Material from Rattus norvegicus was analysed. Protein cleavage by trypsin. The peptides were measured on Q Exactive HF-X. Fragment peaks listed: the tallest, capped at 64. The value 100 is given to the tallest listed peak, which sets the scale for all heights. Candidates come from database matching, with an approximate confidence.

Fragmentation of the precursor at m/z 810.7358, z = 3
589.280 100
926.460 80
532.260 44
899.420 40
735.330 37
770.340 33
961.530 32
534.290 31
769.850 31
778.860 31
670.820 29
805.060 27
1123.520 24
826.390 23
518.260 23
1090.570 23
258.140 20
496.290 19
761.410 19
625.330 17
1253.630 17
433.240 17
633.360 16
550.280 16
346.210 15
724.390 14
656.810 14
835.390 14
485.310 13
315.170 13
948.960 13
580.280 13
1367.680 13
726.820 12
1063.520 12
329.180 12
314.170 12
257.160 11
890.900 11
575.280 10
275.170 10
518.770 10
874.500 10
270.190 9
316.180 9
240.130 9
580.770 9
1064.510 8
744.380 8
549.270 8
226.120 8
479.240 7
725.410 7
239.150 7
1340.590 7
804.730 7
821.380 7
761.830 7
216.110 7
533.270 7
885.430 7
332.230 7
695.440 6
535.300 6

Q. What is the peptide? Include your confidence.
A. RIPEEVSDHNYESIQVTSAQK 99%

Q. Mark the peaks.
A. 240.130 -> b4-NH3++, 257.160 -> y2-H2O, 258.140 -> y2-NH3, 270.190 -> b2, 275.170 -> y2, 329.180 -> y3-NH3, 346.210 -> y3, 433.240 -> y4, 496.290 -> b4, 532.260 -> b9++, 534.290 -> y5, 580.280 -> b10-H2O++, 580.770 -> b10-NH3++, 589.280 -> b10++, 625.330 -> b5, 633.360 -> y6, 670.820 -> b11++, 724.390 -> b6, 726.820 -> b12-NH3++, 735.330 -> b12++, 744.380 -> y7-NH3, 761.410 -> y7, 769.850 -> b13-H2O++, 770.340 -> b13-NH3++, 778.860 -> b13++, 804.730 -> p-H2O+++, 805.060 -> p-NH3+++, 826.390 -> b14-H2O++, 835.390 -> b14++, 874.500 -> y8, 890.900 -> b15-NH3++, 899.420 -> b15++, 926.460 -> b8, 948.960 -> b16++, 961.530 -> y9, 1063.520 -> b9, 1090.570 -> y10, 1253.630 -> y11, 1367.680 -> y12

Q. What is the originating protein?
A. Delta(3,5)-Delta(2,4)-dienoyl-CoA isomerase, mitochondrial (Ech1, Q62651), residues 44 to 64.

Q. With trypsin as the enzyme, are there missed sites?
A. 1 found, after R1.